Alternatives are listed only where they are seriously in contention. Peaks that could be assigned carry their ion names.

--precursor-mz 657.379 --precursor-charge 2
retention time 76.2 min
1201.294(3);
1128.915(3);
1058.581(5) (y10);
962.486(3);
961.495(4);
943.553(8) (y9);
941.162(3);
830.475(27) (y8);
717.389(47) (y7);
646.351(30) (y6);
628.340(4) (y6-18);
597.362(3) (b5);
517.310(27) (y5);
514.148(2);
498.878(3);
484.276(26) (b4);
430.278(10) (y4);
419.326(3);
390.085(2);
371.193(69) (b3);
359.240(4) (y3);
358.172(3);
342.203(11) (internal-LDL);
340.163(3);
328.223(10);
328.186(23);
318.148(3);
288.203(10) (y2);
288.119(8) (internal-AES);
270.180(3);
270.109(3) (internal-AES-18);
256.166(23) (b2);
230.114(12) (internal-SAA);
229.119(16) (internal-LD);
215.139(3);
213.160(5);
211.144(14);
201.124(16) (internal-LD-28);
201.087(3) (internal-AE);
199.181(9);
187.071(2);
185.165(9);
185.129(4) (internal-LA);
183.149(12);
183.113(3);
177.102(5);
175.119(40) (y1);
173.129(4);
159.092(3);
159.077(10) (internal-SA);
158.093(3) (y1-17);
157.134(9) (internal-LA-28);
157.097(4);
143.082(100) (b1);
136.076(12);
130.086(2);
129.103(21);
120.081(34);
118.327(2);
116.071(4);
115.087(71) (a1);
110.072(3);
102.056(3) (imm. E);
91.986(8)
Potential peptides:
1. [+43.0058]-VLDLLAESAALR, 0.90
Monoisotopic mass: 1312.7351 Da | Explained intensity: 72% | Bonds covered: 11 of 11 | From protein: 2-amino-3-ketobutyrate coenzyme A ligase (kbl, A0ABR9Z5H6) | Residues: 288-299 | Protein's organism: Vibrio anguillarum | Order taken from the database: none

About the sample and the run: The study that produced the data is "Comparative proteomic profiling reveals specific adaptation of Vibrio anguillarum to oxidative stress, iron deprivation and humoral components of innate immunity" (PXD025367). Source species: Vibrio anguillarum. Proteins were digested with trypsin. The peptide ions were fragmented by HCD; the mass spectrometer was Q Exactive.